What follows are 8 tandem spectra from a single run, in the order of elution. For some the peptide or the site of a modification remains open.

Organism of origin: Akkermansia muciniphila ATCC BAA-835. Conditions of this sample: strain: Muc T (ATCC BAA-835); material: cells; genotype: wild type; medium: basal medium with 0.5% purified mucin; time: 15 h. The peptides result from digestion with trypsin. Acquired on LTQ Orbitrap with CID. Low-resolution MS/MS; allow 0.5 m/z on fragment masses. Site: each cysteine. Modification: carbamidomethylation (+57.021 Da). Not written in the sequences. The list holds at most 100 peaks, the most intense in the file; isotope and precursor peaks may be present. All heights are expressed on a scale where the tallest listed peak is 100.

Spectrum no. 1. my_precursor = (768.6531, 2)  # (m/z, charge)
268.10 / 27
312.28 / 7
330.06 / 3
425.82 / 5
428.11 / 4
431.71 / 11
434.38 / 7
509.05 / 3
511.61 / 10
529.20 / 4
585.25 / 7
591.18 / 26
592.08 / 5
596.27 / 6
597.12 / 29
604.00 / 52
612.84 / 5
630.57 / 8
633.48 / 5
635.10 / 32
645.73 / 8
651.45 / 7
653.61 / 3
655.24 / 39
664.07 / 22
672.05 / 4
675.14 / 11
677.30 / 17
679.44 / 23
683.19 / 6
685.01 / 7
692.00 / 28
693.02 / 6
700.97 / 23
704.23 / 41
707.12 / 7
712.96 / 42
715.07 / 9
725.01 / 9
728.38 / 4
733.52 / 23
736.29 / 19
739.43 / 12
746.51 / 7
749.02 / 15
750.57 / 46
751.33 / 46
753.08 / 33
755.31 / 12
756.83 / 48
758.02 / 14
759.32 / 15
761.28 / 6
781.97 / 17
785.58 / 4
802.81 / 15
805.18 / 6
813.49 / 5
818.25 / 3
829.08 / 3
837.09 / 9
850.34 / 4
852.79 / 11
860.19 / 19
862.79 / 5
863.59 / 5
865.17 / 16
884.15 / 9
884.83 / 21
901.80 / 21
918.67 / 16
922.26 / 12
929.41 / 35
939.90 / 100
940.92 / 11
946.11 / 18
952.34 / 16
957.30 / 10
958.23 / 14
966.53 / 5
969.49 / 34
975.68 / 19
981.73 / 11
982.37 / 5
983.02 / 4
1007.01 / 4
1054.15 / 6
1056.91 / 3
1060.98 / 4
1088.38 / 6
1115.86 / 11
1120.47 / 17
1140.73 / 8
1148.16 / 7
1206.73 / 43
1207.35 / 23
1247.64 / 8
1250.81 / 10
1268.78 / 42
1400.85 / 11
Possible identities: unknown

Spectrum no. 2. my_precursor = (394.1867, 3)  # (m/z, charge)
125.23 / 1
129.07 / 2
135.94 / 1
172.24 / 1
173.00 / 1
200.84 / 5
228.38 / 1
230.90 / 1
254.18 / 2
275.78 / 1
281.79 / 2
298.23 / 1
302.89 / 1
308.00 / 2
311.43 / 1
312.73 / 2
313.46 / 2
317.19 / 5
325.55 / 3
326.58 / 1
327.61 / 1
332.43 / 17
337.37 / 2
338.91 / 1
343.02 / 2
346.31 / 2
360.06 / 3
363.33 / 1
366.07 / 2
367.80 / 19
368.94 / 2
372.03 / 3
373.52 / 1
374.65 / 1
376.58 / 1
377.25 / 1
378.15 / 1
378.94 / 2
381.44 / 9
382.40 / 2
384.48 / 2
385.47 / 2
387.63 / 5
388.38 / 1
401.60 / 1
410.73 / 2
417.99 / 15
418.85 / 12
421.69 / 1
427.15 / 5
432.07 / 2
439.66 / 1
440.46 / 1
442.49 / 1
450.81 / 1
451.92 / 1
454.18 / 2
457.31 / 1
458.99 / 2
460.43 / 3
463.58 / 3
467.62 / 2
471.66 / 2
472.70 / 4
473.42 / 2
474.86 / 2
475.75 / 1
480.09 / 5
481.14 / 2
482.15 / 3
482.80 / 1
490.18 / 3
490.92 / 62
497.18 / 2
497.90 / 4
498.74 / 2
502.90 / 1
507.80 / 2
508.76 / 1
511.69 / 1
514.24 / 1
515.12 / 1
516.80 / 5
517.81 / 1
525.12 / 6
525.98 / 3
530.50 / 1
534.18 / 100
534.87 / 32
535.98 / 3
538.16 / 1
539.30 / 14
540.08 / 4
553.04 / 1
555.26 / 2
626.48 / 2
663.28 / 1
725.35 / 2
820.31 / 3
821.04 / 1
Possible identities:
#1 ISCEEMQKR | 65%
Peak annotations: 534.18 (y(8)^2), 490.92 (y(7)^2), 490.18 (b(4)), 820.31 (y(6)), 281.79 (y(4)^2), 346.31 (y(5)^2), 410.73 (y(6)^2)

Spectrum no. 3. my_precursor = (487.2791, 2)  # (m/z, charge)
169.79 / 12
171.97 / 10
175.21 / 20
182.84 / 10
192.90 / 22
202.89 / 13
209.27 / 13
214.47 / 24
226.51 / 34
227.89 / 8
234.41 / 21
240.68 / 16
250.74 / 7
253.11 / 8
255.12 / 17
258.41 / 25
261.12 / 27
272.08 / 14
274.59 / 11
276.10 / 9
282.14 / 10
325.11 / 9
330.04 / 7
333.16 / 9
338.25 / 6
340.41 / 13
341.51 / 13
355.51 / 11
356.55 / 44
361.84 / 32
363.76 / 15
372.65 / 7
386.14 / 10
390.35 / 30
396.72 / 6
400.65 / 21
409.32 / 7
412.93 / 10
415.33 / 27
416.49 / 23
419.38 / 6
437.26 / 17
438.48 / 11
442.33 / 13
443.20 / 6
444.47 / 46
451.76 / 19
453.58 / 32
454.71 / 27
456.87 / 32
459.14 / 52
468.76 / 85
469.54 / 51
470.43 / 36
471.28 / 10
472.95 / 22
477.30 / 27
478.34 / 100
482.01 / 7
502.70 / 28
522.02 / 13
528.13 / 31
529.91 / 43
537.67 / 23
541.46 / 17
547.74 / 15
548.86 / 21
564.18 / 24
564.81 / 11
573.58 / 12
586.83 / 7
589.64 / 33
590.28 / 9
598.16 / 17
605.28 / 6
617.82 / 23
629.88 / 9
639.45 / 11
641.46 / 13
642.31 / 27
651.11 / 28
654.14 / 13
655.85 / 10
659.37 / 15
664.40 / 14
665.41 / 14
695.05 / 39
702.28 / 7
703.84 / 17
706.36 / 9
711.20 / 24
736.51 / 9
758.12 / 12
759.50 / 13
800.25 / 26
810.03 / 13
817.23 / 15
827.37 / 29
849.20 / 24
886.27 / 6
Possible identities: unassigned

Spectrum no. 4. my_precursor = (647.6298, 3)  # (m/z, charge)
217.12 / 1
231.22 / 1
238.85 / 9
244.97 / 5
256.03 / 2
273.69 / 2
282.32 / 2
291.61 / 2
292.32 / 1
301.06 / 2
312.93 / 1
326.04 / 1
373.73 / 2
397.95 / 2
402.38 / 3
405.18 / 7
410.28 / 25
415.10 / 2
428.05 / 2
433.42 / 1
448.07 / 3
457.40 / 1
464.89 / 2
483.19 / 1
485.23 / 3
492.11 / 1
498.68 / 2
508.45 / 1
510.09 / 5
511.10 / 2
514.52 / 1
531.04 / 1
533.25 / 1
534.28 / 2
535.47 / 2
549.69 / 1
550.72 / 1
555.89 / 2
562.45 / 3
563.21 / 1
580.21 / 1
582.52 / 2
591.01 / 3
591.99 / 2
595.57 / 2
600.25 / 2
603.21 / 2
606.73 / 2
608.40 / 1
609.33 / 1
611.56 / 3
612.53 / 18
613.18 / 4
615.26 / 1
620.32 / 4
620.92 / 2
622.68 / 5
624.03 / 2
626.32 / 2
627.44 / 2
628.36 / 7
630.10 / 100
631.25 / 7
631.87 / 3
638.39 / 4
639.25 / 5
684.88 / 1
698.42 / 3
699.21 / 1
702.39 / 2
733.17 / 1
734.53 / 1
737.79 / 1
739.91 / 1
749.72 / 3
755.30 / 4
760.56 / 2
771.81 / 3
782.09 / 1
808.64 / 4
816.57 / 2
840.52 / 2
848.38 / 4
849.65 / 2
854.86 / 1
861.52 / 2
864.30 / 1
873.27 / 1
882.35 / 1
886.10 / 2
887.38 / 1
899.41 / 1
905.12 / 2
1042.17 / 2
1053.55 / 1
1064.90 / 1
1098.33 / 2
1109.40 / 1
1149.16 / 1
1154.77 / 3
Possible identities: unknown

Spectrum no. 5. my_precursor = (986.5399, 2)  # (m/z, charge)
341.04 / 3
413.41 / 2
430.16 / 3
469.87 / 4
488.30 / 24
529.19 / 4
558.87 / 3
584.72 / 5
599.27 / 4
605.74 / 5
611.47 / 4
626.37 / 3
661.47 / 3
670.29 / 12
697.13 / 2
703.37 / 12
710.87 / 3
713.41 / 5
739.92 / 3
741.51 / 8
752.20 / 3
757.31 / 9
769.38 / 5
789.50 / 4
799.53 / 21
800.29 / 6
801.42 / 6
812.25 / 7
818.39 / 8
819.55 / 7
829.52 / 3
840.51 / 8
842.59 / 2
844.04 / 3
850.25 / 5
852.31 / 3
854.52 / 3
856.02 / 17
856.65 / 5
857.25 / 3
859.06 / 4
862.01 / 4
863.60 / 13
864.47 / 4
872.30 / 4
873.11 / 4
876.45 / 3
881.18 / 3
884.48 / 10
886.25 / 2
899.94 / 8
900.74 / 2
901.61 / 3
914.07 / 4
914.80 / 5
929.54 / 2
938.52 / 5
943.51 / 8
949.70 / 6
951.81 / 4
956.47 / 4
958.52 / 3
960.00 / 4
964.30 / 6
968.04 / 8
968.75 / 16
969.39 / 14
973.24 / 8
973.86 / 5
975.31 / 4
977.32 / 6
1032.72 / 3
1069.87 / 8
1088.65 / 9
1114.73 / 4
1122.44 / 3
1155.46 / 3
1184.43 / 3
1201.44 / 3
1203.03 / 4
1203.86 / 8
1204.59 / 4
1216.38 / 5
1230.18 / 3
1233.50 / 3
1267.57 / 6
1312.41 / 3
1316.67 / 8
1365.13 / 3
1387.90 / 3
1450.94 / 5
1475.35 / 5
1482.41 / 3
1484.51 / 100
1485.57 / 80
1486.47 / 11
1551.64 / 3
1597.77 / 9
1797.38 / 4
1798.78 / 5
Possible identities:
#1 FVKLPALDDTDVEQLIR | 99%
Modifications: none | Elemental formula: C89H146N22O28 | Error: -1.2 ppm | Backbone bonds with an ion: 10 of 16 | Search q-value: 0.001
Peak annotations: 1484.51 (y(13)), 1485.57 (y(13) iso1), 488.30 (b(4)), 799.53 (y(14)^2), 863.60 (y(15)^2), 884.48 (b(8)), 1088.65 (y(9)), 757.31 (y(6)), 1597.77 (y(14)), 899.94 (b(16)^2), 1316.67 (y(11)), 741.51 (a(7)), 769.38 (b(7)), 956.47 (y(8)-NH3), 872.30 (y(7)), 529.19 (y(4))

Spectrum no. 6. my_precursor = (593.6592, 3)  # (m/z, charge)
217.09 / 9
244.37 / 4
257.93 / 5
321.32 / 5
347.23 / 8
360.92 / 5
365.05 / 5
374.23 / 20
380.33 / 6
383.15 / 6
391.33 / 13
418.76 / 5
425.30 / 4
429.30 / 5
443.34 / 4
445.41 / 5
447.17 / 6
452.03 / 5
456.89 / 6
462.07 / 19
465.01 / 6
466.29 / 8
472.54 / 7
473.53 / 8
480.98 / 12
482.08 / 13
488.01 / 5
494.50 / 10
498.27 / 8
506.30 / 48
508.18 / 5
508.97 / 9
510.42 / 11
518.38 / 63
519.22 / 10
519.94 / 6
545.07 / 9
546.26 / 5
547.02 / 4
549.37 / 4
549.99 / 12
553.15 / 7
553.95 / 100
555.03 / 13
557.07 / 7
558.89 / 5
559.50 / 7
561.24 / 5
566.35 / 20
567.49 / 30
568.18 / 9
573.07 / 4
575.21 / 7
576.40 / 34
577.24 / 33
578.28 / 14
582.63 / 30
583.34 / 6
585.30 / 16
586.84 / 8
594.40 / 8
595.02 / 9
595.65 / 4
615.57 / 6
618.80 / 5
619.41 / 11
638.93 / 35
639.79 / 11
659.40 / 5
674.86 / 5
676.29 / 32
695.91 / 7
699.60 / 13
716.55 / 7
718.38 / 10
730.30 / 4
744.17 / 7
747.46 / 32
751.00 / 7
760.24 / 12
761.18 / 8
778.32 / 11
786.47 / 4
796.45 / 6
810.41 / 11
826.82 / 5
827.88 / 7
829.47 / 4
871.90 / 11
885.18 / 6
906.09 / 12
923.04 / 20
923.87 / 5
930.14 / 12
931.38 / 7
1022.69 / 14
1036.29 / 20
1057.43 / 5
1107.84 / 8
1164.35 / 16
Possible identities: unassigned

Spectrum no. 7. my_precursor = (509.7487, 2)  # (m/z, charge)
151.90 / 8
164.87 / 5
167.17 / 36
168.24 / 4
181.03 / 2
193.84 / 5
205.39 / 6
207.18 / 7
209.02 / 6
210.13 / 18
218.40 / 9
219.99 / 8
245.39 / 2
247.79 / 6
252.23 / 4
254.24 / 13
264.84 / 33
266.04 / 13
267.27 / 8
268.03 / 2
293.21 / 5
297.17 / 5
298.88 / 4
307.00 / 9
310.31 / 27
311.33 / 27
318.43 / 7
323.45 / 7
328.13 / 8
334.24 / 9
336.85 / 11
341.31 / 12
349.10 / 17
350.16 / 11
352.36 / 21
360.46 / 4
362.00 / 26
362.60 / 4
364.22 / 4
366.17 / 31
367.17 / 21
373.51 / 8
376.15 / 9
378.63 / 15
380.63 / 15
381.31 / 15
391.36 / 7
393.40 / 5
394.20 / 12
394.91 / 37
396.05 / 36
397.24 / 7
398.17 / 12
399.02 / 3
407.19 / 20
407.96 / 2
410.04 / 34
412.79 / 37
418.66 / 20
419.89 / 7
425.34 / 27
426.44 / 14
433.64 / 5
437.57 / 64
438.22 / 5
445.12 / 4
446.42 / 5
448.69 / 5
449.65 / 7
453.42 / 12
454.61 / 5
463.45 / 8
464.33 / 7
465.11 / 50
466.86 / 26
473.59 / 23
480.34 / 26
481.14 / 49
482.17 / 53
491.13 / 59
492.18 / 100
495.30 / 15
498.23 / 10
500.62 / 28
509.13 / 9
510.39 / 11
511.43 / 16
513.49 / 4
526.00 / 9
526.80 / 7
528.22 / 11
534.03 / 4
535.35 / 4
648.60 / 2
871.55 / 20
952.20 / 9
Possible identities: no peptide assigned

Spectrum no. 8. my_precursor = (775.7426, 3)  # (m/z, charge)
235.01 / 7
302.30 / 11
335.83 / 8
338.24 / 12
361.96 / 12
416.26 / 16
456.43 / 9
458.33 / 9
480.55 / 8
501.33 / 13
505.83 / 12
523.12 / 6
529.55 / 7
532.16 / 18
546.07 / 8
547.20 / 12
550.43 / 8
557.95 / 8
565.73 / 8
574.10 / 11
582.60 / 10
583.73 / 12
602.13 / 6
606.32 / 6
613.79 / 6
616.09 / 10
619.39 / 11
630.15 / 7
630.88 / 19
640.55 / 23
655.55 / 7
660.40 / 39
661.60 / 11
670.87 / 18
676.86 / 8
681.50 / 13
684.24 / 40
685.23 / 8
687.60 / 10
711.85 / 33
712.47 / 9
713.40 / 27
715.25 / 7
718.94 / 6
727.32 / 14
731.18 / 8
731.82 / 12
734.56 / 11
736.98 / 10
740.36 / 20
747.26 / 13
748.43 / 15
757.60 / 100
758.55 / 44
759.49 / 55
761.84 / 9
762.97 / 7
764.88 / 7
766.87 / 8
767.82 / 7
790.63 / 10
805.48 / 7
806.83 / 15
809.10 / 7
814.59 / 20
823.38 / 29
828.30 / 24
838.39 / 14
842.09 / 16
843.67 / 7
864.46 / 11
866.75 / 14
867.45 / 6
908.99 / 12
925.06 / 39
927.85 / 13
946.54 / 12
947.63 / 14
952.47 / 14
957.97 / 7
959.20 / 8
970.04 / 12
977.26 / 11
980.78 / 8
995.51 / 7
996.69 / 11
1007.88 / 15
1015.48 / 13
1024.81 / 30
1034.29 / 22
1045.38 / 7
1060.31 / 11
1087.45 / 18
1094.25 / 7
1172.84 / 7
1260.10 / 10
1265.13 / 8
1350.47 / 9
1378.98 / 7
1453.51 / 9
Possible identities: no confident match